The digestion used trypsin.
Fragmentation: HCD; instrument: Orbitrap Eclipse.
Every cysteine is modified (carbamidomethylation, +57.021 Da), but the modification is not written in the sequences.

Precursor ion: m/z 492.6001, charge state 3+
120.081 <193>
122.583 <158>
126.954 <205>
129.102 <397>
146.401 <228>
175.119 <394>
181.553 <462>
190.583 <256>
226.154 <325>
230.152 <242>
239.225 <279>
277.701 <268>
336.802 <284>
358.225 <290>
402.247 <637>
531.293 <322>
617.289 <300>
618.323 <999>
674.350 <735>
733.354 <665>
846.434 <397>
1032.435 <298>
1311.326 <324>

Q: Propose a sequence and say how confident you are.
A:
  KPKFELDSEQVR: 0.99

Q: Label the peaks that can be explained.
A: [(618.323, "y5"), (674.350, "y11++"), (733.354, "y6"), (402.247, "y3"), (846.434, "y7"), (175.119, "y1"), (226.154, "b2"), (531.293, "y4"), (120.081, "immonium F")]

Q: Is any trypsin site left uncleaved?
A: Yes, 1; the enzyme did not cut after K3.

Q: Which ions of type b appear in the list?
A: b2.